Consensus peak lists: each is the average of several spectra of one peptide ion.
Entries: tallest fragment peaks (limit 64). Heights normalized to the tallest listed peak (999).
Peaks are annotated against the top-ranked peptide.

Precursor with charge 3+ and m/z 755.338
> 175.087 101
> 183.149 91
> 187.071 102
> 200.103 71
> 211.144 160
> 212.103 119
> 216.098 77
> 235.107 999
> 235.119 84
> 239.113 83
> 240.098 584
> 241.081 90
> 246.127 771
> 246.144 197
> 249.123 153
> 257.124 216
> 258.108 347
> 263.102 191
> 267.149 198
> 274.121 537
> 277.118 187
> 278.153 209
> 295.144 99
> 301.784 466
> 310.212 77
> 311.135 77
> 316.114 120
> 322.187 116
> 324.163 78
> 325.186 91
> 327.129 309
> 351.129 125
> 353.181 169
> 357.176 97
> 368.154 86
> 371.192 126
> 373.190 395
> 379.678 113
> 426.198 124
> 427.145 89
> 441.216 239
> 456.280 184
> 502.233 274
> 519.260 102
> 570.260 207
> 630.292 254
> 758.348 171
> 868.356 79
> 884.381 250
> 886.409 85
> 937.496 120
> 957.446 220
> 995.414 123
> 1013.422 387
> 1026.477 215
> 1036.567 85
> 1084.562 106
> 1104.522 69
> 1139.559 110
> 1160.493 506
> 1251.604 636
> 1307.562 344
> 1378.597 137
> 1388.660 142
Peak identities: 278.153 is y2, 441.216 is y3, 570.260 is y4, 884.381 is y7, 1013.422 is y8, 1160.493 is y9, 1307.562 is y10, 1378.597 is y11, 274.121 is b2, 373.190 is b3, 502.233 is b4, 630.292 is b5, 758.348 is b6, 886.409 is b7, 957.446 is b8, 1104.522 is b9, 277.118 is y4-NH3(2+), 995.414 is y8-H2O, 246.127 is a2, 187.071 is GE internal, 200.103 is QA internal, 240.098 is EQ-H2O internal, 257.124 is QQ internal, 258.108 is EQ internal, 267.149 is FF-CO internal, 295.144 is FF internal, 316.114 is GEE internal, 357.176 is VEQ internal
Suggested sequence: C[Carbamidomethyl]IVEQQQAFFEQGEEYMK
Confidence: very high, 99%
Calculated mass: 2262.9926 Da
Bond coverage: 13 of 17
Source protein: RNA polymerase sigma-54 factor (rpoN, P24255)
Organism: Escherichia coli
Residues the ladder does not order: C1-I2, Q12-E14, M17-K18

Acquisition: The sample was obtained from Escherichia coli. Which fragmentation method? HCD.